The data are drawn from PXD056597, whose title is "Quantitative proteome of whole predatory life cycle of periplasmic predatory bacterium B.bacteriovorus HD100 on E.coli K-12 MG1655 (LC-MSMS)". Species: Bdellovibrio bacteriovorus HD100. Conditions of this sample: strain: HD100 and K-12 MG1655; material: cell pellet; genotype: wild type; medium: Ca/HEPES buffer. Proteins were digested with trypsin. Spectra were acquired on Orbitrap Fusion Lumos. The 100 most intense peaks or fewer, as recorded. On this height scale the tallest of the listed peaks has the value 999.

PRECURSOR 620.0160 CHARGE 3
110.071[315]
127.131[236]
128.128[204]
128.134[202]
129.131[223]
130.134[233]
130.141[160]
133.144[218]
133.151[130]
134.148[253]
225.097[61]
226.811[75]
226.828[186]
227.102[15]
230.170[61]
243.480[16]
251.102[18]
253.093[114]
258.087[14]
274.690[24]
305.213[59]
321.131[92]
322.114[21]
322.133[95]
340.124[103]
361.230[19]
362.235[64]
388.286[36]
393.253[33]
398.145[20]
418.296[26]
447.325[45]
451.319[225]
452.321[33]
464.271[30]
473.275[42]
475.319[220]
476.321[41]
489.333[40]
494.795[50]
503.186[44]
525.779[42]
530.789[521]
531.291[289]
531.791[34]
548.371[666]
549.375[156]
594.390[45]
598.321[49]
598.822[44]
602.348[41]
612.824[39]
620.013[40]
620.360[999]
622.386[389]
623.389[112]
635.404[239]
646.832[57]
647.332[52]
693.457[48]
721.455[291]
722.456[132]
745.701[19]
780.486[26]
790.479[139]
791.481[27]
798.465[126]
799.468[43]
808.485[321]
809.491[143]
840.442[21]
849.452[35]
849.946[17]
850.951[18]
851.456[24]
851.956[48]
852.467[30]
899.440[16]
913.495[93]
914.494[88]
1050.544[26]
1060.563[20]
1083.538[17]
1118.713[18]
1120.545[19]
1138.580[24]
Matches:
1. [TMTpro]-GIFVSHDYSPK[TMTpro]: 99%
Elemental formula: C74[13C]14H134N16[15N]4O23
Matched intensity: 77%
Cleavages seen: 10 of 10
Protein: Lipoprotein (Bd3634, Q6MHB6)
Residues: 509-519
Precursor neutral mass: 1857.026 Da
Annotated peaks:
548.371 → y2
530.789 → b7²⁺
622.386 → b3
808.485 → b5
110.071 → immonium H
721.455 → b4
531.291 → b7²⁺+i
134.148 → reporter ion
635.404 → y3
127.131 → reporter ion
130.134 → reporter ion
451.319 → y1
129.131 → reporter ion
475.319 → b2
133.144 → reporter ion
128.128 → reporter ion
128.134 → reporter ion
130.141 → reporter ion
549.375 → y2+i
809.491 → b5+i
790.479 → b5-H2O
722.456 → b4+i
133.151 → reporter ion
798.465 → y4
253.093 → int HD
623.389 → b3+i
340.124 → int SHD
913.495 → y5
914.494 → y5+i
362.235 → b1
225.097 → int SH
305.213 → whole tag
646.832 → b9-H2O²⁺
647.332 → b9-H2O²⁺+i
693.457 → a4
447.325 → a2
594.390 → a3
503.186 → int SHDY
799.468 → y4+i
473.275 → b6²⁺
525.779 → y6²⁺
476.321 → b2+i
620.013 → precursor³⁺
531.791 → b7²⁺+2i
452.321 → y1+i
464.271 → b6-H2O²⁺
791.481 → b5-H2O+i
780.486 → a5
1050.544 → y6
274.690 → y2²⁺
322.114 → int SHD-H2O
1060.563 → b7
251.102 → int YS